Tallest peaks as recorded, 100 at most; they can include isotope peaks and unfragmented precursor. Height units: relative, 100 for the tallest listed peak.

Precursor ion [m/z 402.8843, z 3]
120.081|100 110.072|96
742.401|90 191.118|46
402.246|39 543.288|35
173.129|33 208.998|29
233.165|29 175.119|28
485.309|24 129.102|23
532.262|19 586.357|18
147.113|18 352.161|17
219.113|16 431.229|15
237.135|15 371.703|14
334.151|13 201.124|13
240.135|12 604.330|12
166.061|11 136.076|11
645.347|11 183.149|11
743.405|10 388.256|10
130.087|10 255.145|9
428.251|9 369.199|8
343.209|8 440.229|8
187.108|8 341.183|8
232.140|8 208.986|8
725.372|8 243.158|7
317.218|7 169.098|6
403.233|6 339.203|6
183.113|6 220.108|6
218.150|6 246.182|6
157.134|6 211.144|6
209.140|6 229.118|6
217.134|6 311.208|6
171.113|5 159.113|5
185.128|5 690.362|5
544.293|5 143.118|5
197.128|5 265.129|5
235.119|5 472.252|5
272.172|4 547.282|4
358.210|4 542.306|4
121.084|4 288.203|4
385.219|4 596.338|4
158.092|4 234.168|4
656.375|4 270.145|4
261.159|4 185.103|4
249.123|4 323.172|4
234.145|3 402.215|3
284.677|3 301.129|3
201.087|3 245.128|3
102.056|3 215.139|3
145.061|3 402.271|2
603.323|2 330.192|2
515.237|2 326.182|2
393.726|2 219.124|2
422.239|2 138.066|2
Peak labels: y1 +R (175.119) | y2 +G (232.140) | y3 +H (369.199) | y3^2 (185.103) | y4 +Y (532.262) | y5 +L (645.347) | y6 +P (742.401) | y6^2 (371.703) | y7^2 +H (440.229) | y9^2 +DV (547.282) | b2 +ID (229.118) | y1-NH3 (158.092) | y4-NH3 (515.237) | y6-NH3 (725.372) | a2 (201.124) | int(DVH) (352.161) | imm(H) (110.072) | imm(Y) (136.076) | y6+i (743.405)
Candidate: IDVHPLYHGR (0.99)
Modified residues: none | Formula: C55H83N17O14 | Monoisotopic mass: 1205.6305 Da | Backbone bonds with an ion: 9 of 9 | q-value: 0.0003

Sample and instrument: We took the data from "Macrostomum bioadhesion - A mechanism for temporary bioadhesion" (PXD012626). The sample was obtained from Macrostomum lignano. Footprint, tail tissue or PNA pull-down proteins reduced (DTT), alkylated (iodoacetamide), digested with trypsin, chymotrypsin, V8, LysC or LysN, ZipTip C18 cleanup; nano-HPLC C18 column coupled to Q Exactive. Conditions of this sample: strain: DV1; material: tail tissue; extract: deglycosylated. The digestion used trypsin. Fragmentation was carried out by HCD, with Q Exactive as the instrument.